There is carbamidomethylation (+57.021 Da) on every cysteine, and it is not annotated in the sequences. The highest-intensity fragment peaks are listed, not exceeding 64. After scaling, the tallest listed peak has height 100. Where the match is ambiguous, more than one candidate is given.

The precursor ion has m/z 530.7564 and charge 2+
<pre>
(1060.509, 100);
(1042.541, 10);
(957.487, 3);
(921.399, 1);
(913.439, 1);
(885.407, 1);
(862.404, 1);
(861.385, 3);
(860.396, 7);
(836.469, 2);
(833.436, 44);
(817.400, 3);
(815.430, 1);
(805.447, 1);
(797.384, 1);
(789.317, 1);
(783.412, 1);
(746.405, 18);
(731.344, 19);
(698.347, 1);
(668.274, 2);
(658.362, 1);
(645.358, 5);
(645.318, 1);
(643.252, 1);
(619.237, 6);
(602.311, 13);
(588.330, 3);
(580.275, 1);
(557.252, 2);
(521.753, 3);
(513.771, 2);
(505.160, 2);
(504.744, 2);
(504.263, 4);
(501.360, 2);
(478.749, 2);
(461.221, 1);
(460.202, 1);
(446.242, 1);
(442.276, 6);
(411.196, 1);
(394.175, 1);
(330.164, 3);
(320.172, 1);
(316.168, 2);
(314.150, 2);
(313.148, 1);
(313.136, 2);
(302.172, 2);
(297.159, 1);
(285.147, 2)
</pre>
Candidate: K(+72.02)EECPAVR
Est. probability: 75%
Not ruled out: other (confidence 25%)
Measured neutral mass: 1059.498 Da
Assigned peaks: 302.17 -> a2, 313.14 -> b2-NH3, 330.16 -> b2, 394.18 -> b6^2, 442.28 -> y4, 521.75 -> parent-H2O^2, 602.31 -> y5, 619.24 -> b4, 731.34 -> y6, 860.40 -> y7, 1060.51 -> parent

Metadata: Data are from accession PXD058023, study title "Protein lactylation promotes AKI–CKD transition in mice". The biological material was derived from Mus musculus. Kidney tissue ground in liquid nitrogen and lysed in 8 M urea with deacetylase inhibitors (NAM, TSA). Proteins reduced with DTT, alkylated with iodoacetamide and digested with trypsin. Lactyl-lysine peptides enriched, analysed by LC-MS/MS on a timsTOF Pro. Conditions of this sample: material: kidney. Digestion: trypsin. Acquisition was done on timsTOF Pro. These are deconvoluted peaks, so an ion of higher charge, the precursor included, can appear at its 1+ m/z.